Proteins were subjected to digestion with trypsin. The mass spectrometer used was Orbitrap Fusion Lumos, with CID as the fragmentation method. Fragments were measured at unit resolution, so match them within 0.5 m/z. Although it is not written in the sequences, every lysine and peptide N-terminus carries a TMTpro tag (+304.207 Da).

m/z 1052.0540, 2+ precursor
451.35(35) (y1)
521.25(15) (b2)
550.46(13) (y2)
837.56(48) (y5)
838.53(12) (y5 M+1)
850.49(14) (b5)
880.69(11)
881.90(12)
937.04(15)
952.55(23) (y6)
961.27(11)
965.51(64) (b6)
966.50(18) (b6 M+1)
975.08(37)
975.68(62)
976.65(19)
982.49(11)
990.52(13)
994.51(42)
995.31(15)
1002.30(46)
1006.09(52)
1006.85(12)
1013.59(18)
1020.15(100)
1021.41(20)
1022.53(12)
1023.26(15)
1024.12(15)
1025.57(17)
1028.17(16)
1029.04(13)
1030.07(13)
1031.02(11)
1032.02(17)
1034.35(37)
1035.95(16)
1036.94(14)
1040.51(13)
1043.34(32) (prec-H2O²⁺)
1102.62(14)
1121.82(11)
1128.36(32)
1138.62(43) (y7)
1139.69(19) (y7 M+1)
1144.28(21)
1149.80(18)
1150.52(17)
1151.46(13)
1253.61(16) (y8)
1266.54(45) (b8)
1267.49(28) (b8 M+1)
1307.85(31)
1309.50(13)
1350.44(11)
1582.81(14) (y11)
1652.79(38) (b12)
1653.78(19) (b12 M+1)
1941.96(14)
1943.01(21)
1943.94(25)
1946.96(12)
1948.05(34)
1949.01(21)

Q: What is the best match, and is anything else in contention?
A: TDESLDWDSSLVK (firm)

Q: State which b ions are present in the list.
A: b2, b5, b6, b8 and b12.

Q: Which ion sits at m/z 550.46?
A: The ion y2 gives the peak at m/z 550.46; it corresponds to the last 2 residues (VK), charge 1+.

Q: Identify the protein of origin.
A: Rac GTPase-activating protein 1 (RACGAP1, Q9H0H5), residues 161 to 173.